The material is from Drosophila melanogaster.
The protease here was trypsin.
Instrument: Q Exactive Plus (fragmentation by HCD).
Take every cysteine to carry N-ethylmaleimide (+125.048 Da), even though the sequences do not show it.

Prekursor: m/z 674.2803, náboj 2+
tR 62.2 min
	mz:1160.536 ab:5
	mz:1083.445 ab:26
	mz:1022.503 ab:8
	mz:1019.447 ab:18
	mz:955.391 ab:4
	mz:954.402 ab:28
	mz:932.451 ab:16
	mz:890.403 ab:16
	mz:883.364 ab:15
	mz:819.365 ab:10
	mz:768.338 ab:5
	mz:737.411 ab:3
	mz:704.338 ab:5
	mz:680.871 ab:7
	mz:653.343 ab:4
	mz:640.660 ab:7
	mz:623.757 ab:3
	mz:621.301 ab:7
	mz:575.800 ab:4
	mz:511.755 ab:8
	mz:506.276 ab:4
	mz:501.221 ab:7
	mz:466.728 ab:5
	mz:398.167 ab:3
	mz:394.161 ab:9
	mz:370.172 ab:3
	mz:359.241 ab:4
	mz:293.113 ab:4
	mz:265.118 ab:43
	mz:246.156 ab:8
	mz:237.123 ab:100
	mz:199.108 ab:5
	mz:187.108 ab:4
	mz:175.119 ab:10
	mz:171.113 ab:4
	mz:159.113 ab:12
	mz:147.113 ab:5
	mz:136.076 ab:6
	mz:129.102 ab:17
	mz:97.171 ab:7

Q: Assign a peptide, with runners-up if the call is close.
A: {"TYEADM(+15.99)DM(+15.99)LAR": "99%"}

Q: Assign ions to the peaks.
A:
175.119  y1 +R
246.156  y2 +A
359.241  y3 +L
506.276  y4 +M(+15.99)
621.301  y5 +D
768.338  y6 +M(+15.99)
883.364  y7 +D
954.402  y8 +A
1083.445  y9 +E
623.757  y10++ +Y
265.118  b2 +TY
394.161  b3 +E
704.338  y6-CH4SO
819.365  y7-CH4SO
890.403  y8-CH4SO
1019.447  y9-CH4SO
237.123  a2
293.113  int YE
136.076  Imm-Y

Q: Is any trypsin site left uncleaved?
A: Missed cleavages: none.

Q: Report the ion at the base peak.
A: Peak at m/z 237.123, assigned a2: the first 2 residues (TY), charge 1+, minus CO.

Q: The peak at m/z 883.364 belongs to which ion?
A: m/z: 883.364 | Ion: y7 | Description: the last 7 residues (DMDMLAR), charge 1+